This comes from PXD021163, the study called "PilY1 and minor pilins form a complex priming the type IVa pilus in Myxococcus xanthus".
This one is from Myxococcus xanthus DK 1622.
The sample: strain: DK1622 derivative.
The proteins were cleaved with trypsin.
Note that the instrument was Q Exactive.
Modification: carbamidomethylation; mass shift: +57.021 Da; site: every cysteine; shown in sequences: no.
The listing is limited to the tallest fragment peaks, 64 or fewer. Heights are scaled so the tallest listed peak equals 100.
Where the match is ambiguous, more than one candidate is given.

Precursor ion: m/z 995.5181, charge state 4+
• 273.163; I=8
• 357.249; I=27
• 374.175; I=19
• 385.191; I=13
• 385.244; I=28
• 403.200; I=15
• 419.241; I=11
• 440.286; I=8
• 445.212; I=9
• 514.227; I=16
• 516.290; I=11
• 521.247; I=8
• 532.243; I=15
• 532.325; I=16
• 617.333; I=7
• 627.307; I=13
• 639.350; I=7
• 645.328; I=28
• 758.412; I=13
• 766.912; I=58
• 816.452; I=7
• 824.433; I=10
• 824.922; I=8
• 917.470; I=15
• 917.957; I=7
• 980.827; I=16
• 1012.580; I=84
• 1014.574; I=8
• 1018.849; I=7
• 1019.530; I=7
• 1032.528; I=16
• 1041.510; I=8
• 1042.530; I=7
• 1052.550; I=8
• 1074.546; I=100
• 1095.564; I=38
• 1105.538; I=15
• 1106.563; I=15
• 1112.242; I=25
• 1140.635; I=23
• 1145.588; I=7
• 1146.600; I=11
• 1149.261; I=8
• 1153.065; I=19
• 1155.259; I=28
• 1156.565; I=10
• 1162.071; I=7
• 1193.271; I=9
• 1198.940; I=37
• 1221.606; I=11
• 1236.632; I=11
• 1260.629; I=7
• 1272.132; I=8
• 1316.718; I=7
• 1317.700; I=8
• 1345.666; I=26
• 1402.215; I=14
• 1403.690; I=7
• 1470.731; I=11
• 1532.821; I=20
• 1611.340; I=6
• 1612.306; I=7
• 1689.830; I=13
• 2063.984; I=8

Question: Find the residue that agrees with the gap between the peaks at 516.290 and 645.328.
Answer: They sit 129.038 apart, and that matches glutamate (E) (residue mass 129.043).

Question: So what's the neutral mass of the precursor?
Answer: 3978.043 Da = 4 × (m/z − 1.00728).

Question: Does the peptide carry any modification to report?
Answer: Negative.

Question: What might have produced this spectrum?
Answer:
  LSALMELPAIHIFTHDSIGVGEDGPTHQPVEQLASLR | 99%

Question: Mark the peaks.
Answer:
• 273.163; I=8 [?]
• 357.249; I=27 [a4]
• 374.175; I=19 [int. LME]
• 385.191; I=13 [?]
• 385.244; I=28 [b4]
• 403.200; I=15 [int. SALM]
• 419.241; I=11 [int. PAIH]
• 440.286; I=8 [?]
• 445.212; I=9 [int. ALME]
• 514.227; I=16 [?]
• 516.290; I=11 [b5]
• 521.247; I=8 [?]
• 532.243; I=15 [?]
• 532.325; I=16 [int. PAIHI]
• 617.333; I=7 [a6]
• 627.307; I=13 [?]
• 639.350; I=7 [y11++]
• 645.328; I=28 [b6]
• 758.412; I=13 [b7]
• 766.912; I=58 [y14++]
• 816.452; I=7 [y7]
• 824.433; I=10 [y15++]
• 824.922; I=8 [?]
• 917.470; I=15 [y17++]
• 917.957; I=7 [?]
• 980.827; I=16 [y27+++]
• 1012.580; I=84 [y9]
• 1014.574; I=8 [?]
• 1018.849; I=7 [?]
• 1019.530; I=7 [?]
• 1032.528; I=16 [?]
• 1041.510; I=8 [?]
• 1042.530; I=7 [?]
• 1052.550; I=8 [?]
• 1074.546; I=100 [y30+++]
• 1095.564; I=38 [y21++]
• 1105.538; I=15 [?]
• 1106.563; I=15 [?]
• 1112.242; I=25 [y31+++]
• 1140.635; I=23 [y10]
• 1145.588; I=7 [?]
• 1146.600; I=11 [?]
• 1149.261; I=8 [?]
• 1153.065; I=19 [y22++]
• 1155.259; I=28 [y32+++]
• 1156.565; I=10 [?]
• 1162.071; I=7 [?]
• 1193.271; I=9 [?]
• 1198.940; I=37 [y33+++]
• 1221.606; I=11 [y23++]
• 1236.632; I=11 [y34+++]
• 1260.629; I=7 [?]
• 1272.132; I=8 [y24++]
• 1316.718; I=7 [?]
• 1317.700; I=8 [?]
• 1345.666; I=26 [y25++]
• 1402.215; I=14 [y26++]
• 1403.690; I=7 [?]
• 1470.731; I=11 [y27++]
• 1532.821; I=20 [y14]
• 1611.340; I=6 [y30++]
• 1612.306; I=7 [?]
• 1689.830; I=13 [?]
• 2063.984; I=8 [?]

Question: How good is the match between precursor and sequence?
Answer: Theoretical m/z 995.5150; mass error +3.1 ppm.

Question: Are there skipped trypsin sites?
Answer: None were missed.